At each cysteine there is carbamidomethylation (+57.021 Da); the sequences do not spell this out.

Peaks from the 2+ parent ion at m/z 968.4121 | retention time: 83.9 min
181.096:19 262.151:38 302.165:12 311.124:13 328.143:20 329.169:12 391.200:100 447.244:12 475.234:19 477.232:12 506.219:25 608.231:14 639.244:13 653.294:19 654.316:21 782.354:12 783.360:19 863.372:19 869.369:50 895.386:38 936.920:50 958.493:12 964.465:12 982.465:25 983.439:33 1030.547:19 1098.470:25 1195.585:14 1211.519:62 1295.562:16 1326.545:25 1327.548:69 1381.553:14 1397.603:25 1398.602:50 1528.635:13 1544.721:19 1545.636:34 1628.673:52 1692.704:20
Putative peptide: FPM[Oxidation]FADNDLSEFDESR
Estimated confidence: very high, 99%
PTMs: oxidation on M3
Chemical formula: C84H118N20O31S
Mass error: +5.4 ppm
Share of listed intensity explained: 39%
Bond coverage: 9 of 15
Order not fixed by the main ion series: F1-F4, N7-D8, S10-E11, S15-R16
Peak labels:
m/z 262.15: y2
m/z 391.20: y3
m/z 475.23: b4-CH4SO
m/z 506.22: y4
m/z 653.29: y5
m/z 869.37: y7
m/z 982.47: y8
m/z 1211.52: y10
m/z 1326.55: y11
m/z 1397.60: y12
m/z 1545.64: b13

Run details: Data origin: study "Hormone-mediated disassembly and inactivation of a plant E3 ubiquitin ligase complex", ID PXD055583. Taxonomy: Arabidopsis thaliana. The proteins were cleaved with trypsin. Spectra from TripleTOF 5600.